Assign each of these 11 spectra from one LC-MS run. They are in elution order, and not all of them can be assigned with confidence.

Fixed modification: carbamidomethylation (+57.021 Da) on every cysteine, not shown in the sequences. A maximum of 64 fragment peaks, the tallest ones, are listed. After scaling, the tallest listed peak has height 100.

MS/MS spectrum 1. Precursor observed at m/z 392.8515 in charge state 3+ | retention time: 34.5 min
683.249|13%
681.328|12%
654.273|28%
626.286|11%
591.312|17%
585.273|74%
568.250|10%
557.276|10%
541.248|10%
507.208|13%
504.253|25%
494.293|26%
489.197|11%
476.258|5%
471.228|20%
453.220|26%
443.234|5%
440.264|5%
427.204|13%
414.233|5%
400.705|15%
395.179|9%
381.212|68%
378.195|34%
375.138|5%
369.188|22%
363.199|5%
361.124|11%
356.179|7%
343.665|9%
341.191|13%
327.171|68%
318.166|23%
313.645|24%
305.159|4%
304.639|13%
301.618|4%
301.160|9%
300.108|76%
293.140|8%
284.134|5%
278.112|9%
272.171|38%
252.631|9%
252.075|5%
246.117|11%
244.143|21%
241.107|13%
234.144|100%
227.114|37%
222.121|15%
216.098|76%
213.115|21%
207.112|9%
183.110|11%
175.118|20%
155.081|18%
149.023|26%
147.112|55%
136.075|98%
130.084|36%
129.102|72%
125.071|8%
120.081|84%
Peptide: SRGS(ph)TNLFSK (prob. 0.85); else SRGST(ph)NLFSK (prob. 0.15)
Localization is not certain.
PTMs: phosphorylation on S4; Elemental formula: C46H78N15O19P; Precursor mass error: -0.8 ppm; Share of listed intensity explained: 41%; Bonds covered: 5 of 9
Peaks accounted for, assuming the first:
- 120.081: Imm-F
- 129.102: y1-H2O
- 130.084: y1-NH3
- 147.112: y1
- 227.114: b2-NH3
- 234.144: y2
- 284.134: b3-NH3
- 293.140: b6-H3PO4++
- 301.160: b3
- 363.199: y3-H2O
- 381.212: y3
- 471.228: b5-H3PO4
- 494.293: y4
- 507.208: b9-NH3++
- 585.273: b6-H3PO4
- 591.312: y5-NH3
- 683.249: b6

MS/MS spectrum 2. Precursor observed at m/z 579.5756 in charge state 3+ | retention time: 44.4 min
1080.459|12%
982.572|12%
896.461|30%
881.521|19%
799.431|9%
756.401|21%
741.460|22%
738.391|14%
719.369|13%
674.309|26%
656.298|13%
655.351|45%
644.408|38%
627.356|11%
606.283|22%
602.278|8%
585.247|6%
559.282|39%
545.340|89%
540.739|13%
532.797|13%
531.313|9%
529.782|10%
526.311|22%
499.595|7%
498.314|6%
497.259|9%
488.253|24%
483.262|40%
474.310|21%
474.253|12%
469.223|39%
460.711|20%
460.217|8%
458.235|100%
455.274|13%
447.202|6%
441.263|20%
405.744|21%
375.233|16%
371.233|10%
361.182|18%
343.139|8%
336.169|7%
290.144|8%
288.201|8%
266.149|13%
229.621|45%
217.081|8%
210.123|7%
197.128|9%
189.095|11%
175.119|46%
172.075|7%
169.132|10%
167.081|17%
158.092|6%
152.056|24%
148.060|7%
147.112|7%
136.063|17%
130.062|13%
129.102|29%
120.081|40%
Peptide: KSEQEFS(ph)FDTPADR (prob. 0.99)
PTMs: phosphorylation on S7; Elemental formula: C71H106N19O30P; Precursor mass error: -2.4 ppm; Share of listed intensity explained: 30%; Bonds covered: 7 of 13; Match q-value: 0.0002
Peaks accounted for:
- 120.081: Imm-F
- 158.092: y1-NH3
- 175.119: y1
- 229.621: y4++
- 290.144: y2
- 361.182: y3
- 458.235: y4
- 540.739: b9-H3PO4++
- 559.282: y5
- 585.247: b5-NH3
- 602.278: b5
- 656.298: y6-H2O
- 674.309: y6
- 1080.459: b9-H3PO4

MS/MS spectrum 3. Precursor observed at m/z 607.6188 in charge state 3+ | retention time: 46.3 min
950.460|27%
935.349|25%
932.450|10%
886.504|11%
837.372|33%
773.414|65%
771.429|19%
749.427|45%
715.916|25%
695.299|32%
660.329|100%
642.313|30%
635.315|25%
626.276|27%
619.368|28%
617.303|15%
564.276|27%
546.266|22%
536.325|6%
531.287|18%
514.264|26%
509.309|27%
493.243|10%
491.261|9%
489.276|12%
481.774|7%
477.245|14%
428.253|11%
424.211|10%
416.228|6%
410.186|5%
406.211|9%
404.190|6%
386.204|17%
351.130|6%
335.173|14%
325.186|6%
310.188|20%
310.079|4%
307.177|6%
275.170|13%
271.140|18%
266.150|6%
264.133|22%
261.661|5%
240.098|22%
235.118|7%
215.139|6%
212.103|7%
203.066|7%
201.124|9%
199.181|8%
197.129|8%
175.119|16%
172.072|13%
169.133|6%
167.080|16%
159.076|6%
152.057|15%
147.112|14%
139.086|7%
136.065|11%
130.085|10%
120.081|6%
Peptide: AAS(ph)PPASASDLIEQQQK (prob. 0.95)
PTMs: phosphorylation on S3; Elemental formula: C73H122N21O31P; Precursor mass error: -0.4 ppm; Share of listed intensity explained: 46%; Bonds covered: 7 of 16
Peaks accounted for:
- 130.085: y1-NH3
- 147.112: y1
- 159.076: internal-AS
- 203.066: internal-SD
- 212.103: b3-H3PO4
- 266.150: y4++
- 275.170: y2
- 310.079: b3
- 386.204: y3-NH3
- 406.211: b5-H3PO4
- 477.245: b6-H3PO4
- 514.264: y4-NH3
- 531.287: y4
- 564.276: b7-H3PO4
- 635.315: b8-H3PO4
- 642.313: y5-H2O
- 660.329: y5
- 773.414: y6
- 837.372: b10-H3PO4
- 886.504: y7
- 935.349: b10
- 950.460: b11-H3PO4

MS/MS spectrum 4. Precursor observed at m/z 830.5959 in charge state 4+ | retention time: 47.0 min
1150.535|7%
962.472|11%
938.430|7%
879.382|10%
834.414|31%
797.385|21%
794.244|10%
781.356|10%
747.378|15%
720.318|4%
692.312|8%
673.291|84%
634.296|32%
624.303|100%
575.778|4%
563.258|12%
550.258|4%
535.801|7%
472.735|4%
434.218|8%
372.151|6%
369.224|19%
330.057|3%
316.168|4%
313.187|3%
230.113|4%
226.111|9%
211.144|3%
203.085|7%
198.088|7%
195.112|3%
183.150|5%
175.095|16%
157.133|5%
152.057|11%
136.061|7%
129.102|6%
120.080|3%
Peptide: S(ph)SSQPSSCCSDPSKPGGNVEGATQSLAEQMR (prob. 0.10); else SSS(ph)QPSSCCSDPSKPGGNVEGATQSLAEQMR (prob. 0.10); else SS(ph)SQPSSCCSDPSKPGGNVEGATQSLAEQMR (prob. 0.10); else SSSQPSSCCSDPS(ph)KPGGNVEGATQSLAEQMR (prob. 0.10); else other (prob. 0.60)
Localization is not certain.
Peaks accounted for, assuming the first:
- 230.113: internal-GAT
- 313.187: internal-PSK
- 372.151: b4-H3PO4
- 434.218: y3
- 472.735: y8-H2O++
- 563.258: y4
- 634.296: y5
- 747.378: y6
- 834.414: y7
- 962.472: y8

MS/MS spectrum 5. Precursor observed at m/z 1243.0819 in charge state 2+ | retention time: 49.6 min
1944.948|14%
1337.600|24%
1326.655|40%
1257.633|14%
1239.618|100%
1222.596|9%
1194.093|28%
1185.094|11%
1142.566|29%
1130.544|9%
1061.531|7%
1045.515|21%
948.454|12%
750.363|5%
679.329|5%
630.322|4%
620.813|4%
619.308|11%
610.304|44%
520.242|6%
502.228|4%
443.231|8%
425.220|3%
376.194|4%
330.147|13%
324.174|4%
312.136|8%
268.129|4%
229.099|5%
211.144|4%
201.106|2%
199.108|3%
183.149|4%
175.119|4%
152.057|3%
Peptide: IPMTPTSSFVSPPPPTAS(ph)PHSNR (prob. 0.99)
PTMs: phosphorylation on S18; Elemental formula: C106H166N29O36PS; Precursor mass error: -0.6 ppm; Share of listed intensity explained: 88%; Bonds covered: 7 of 22
Peaks accounted for:
- 175.119: y1
- 183.149: a2
- 199.108: internal-TP
- 201.106: internal-PM-CO
- 211.144: b2
- 229.099: internal-PM
- 312.136: internal-PMT-H2O
- 324.174: b3-H2O
- 330.147: internal-PMT
- 376.194: y3
- 425.220: b4-H2O
- 443.231: b4
- 520.242: internal-PTSSF
- 610.304: y5
- 619.308: internal-PTSSFV
- 679.329: y6-H3PO4
- 750.363: y7-H3PO4
- 948.454: y9-H3PO4
- 1045.515: y10-H3PO4
- 1061.531: b10
- 1130.544: b11-H2O
- 1142.566: y11-H3PO4
- 1194.093: parent-H3PO4++
- 1239.618: y12-H3PO4
- 1326.655: y13-H3PO4
- 1337.600: y12
- 1944.948: y19-H3PO4

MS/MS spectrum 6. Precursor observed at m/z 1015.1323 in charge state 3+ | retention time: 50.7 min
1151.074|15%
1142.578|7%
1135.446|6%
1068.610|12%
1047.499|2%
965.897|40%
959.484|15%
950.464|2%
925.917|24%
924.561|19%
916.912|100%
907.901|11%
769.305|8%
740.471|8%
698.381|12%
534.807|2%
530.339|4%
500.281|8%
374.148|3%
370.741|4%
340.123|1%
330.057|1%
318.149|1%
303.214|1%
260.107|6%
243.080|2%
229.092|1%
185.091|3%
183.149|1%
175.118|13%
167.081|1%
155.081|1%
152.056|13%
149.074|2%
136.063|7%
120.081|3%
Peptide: MQNNSSPSIS(ph)PNTSFTSDGSPSPLGGIKR (prob. 0.55); else MQNNSSPS(ph)ISPNTSFTSDGSPSPLGGIKR (prob. 0.20); else MQNNSS(ph)PSISPNTSFTSDGSPSPLGGIKR (prob. 0.10); else other (prob. 0.15)
Localization is not certain.
Peaks accounted for, assuming the first:
- 120.081: Imm-F
- 175.118: y1
- 243.080: b2-NH3
- 260.107: b2
- 303.214: y2
- 370.741: y7++
- 374.148: b3
- 530.339: y5
- 534.807: y11++
- 740.471: y7
- 924.561: y9
- 959.484: y19++
- 1068.610: y11
- 1142.578: y23-H3PO4++

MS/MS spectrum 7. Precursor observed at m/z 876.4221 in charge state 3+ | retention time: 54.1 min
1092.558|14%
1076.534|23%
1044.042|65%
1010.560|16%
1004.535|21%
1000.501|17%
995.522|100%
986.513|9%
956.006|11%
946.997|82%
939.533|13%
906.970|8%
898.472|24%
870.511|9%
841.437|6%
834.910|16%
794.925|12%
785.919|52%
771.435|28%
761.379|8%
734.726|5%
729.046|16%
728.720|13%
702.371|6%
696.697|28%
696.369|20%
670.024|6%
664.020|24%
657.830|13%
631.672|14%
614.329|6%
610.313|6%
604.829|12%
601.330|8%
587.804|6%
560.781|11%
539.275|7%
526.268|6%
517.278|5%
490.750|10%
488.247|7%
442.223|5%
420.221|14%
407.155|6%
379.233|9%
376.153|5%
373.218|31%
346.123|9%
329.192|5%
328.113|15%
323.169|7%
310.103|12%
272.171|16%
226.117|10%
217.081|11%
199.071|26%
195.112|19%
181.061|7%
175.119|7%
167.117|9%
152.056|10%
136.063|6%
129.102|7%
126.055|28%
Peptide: (ac)-SSEPPPPPQPPTHQAS(ph)VGLLDTPR (prob. 0.99)
PTMs: acetylation on the N-terminus and phosphorylation on S16; Elemental formula: C112H176N31O40P; Precursor mass error: +0.6 ppm; Share of listed intensity explained: 59%; Bonds covered: 10 of 23
Peaks accounted for:
- 167.117: internal-PP-CO
- 175.119: y1
- 195.112: internal-PP
- 199.071: b2-H2O
- 217.081: b2
- 226.117: internal-PQ
- 272.171: y2
- 323.169: internal-PPQ
- 328.113: b3-H2O
- 346.123: b3
- 373.218: y3
- 420.221: internal-PPPQ
- 488.247: y4
- 517.278: internal-PPPPQ
- 601.330: y5
- 614.329: internal-PPPPPQ
- 761.379: y21+++
- 771.435: y7
- 785.919: y15-H3PO4++
- 834.910: y15++
- 870.511: y8
- 898.472: y17-H3PO4++
- 939.533: y9-H3PO4
- 946.997: y18-H3PO4++
- 995.522: y19-H3PO4++
- 1010.560: y10-H3PO4
- 1044.042: y20-H3PO4++

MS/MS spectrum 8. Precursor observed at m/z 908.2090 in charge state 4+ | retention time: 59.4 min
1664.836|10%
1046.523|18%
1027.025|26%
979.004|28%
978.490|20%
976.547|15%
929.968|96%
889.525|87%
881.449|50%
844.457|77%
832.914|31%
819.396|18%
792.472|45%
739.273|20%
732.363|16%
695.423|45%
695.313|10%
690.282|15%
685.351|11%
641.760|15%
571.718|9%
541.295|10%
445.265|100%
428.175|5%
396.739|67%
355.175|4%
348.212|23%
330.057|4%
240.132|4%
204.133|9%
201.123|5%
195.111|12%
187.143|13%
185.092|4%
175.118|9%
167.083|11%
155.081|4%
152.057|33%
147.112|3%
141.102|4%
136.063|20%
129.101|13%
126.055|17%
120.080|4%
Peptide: LTSGKLS(ph)GINEIPRPFS(ph)PPVTSNTSPPPAAPLAR (prob. 0.20); else LTS(ph)GKLSGINEIPRPFS(ph)PPVTSNTSPPPAAPLAR (prob. 0.15); else LT(ph)SGKLSGINEIPRPFS(ph)PPVTSNTSPPPAAPLAR (prob. 0.10); else other (prob. 0.55)
Localization is not certain.
Peaks accounted for, assuming the first:
- 120.080: Imm-F
- 175.118: y1
- 185.092: internal-SP
- 187.143: a2
- 195.111: internal-PP
- 201.123: internal-VT
- 240.132: internal-PAA
- 348.212: y7++
- 396.739: y8++
- 445.265: y9++
- 695.423: y7
- 792.472: y8
- 832.914: y31++++
- 889.525: y9
- 976.547: y10
- 979.004: b18-H3PO4++
- 1664.836: y31++

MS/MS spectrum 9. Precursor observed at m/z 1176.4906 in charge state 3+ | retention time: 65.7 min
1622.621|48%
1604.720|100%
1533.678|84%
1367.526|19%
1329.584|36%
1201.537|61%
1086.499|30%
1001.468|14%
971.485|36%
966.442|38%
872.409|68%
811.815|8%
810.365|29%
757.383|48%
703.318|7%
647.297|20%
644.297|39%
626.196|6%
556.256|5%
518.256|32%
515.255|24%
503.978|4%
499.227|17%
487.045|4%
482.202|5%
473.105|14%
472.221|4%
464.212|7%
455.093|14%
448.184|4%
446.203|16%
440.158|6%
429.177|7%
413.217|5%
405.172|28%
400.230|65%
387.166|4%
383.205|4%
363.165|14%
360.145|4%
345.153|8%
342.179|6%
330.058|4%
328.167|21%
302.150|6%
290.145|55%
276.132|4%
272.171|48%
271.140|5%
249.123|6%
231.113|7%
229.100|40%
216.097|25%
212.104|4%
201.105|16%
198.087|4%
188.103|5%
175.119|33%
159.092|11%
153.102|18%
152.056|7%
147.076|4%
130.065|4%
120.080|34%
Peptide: AAQQDS(ph)DSDGEALGGNPMVAGFQDDVDLEDQPR (prob. 0.60); else AAQQDSDS(ph)DGEALGGNPMVAGFQDDVDLEDQPR (prob. 0.30)
Localization is not certain.
Peaks accounted for, assuming the first:
- 120.080: Imm-F
- 175.119: y1
- 201.105: internal-PM-CO
- 212.104: internal-NP
- 229.100: internal-PM
- 249.123: y4-H2O++
- 271.140: b3
- 272.171: y2
- 276.132: internal-FQ
- 328.167: internal-PMV
- 342.179: internal-LGGN
- 383.205: y3-NH3
- 400.230: y3
- 448.184: internal-GFQD
- 515.255: y4
- 644.297: y5
- 757.383: y6
- 872.409: y7
- 966.442: y17++
- 971.485: y8
- 1086.499: y9
- 1201.537: y10
- 1329.584: y11
- 1533.678: y13
- 1604.720: y14

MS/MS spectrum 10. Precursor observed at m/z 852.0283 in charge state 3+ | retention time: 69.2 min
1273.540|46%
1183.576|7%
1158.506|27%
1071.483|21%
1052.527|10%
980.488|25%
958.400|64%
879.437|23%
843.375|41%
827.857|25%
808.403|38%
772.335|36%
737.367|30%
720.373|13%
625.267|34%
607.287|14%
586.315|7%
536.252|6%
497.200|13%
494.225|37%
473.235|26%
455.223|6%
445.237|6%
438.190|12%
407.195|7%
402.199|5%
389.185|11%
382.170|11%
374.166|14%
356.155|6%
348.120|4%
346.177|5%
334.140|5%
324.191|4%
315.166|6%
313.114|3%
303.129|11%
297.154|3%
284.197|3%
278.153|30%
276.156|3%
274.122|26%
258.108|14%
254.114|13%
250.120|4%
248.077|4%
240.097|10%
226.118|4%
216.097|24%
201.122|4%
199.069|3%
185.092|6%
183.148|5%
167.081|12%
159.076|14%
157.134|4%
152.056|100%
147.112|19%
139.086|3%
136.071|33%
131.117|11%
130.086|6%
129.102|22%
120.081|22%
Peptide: ASSQVLSES(ph)PSQDSLDAFMSEMK (prob. 0.90); else ASSQVLSESPS(ph)QDSLDAFMSEMK (prob. 0.05)
Localization is not certain.
PTMs: phosphorylation on S9; Elemental formula: C102H165N26O44PS2; Precursor mass error: -0.8 ppm; Share of listed intensity explained: 57%; Bonds covered: 15 of 22
Peaks accounted for, assuming the first:
- 120.081: Imm-F
- 129.102: y1-H2O
- 130.086: y1-NH3
- 147.112: y1
- 159.076: b2
- 167.081: internal-PS-H2O
- 185.092: internal-PS
- 201.122: internal-LS
- 216.097: internal-SQ
- 278.153: y2
- 297.154: internal-SQV-H2O
- 303.129: internal-SSQ
- 315.166: internal-SQV
- 334.140: internal-DAF
- 348.120: internal-MSE
- 356.155: b4-H2O
- 374.166: b4
- 389.185: y3-H2O
- 402.199: internal-SSQV
- 407.195: y3
- 445.237: a5
- 455.223: b5-H2O
- 473.235: b5
- 494.225: y4
- 586.315: b6
- 625.267: y5
- 772.335: y6
- 827.857: y15-H3PO4++
- 843.375: y7
- 958.400: y8
- 1071.483: y9
- 1158.506: y10
- 1273.540: y11
Another precursor seems to contribute: LCYVALDFEQEMATAASSSSLEK (3+, m/z 850.73): b2 274.122, y2 276.156, b4 536.252, b5 607.287, b6 720.373, y7 737.367, y8 808.403, y9 879.437, y10 980.488

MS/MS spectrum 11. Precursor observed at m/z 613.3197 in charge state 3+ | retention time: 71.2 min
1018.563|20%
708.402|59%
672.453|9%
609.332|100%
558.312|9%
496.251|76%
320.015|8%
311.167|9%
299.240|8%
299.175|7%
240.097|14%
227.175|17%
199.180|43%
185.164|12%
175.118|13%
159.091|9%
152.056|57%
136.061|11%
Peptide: LLLDTS(ph)PPGGVVLSSFR (prob. 0.80); else LLLDT(ph)SPPGGVVLSSFR (prob. 0.10)
Localization is not certain.
Peaks accounted for, assuming the first:
- 175.118: y1
- 199.180: a2
- 227.175: b2
- 496.251: y4
- 558.312: y11++
- 609.332: y5
- 708.402: y6
- 1018.563: y10

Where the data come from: The sample was sourced from Homo sapiens. Sample conditions: material: cancer cell line. The protease here was trypsin. Instrument of acquisition: Q Exactive Plus.